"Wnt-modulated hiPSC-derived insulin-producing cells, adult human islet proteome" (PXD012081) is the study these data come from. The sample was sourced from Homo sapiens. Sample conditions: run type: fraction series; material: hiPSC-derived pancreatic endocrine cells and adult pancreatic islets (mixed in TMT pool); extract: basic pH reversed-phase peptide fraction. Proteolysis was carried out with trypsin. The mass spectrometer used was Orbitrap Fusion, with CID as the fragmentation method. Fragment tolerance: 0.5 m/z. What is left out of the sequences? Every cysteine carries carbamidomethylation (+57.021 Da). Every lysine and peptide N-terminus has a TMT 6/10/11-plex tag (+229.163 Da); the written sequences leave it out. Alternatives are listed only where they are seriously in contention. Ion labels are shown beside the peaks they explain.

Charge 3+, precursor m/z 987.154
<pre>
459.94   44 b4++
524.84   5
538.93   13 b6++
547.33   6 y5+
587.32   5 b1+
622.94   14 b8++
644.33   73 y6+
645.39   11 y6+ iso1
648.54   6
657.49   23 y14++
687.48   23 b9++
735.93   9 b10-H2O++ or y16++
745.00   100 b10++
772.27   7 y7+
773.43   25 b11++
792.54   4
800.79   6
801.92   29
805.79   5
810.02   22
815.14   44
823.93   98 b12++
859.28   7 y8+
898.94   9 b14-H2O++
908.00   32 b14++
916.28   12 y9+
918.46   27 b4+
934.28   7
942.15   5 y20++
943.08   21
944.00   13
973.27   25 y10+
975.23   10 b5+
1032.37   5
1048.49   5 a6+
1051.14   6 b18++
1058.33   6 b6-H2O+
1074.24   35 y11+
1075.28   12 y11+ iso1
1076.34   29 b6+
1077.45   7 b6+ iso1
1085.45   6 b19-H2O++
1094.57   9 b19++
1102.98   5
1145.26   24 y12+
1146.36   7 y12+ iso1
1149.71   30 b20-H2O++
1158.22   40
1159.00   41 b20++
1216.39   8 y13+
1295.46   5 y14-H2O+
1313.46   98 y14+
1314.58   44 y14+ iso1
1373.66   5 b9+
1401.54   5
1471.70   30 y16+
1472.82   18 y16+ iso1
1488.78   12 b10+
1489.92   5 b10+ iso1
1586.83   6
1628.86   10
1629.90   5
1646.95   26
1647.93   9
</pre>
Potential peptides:
- KSEDGTPAEDGTPAATGGSQPPSMGR	0.99
Modifications: only the fixed ones | Molecular formula: C116[13C]8H201N33[15N]2O46S | Calculated monoisotopic mass: 2958.4395 Da | Cleavages seen: 18 of 25 | Source protein: Myb-binding protein 1A (MYBBP1A, Q9BQG0) | Protein positions: 1185-1210 | Measured neutral mass: 2958.440 Da | Order not fixed by the main ion series: S2-D4, P7-A8, P22-R26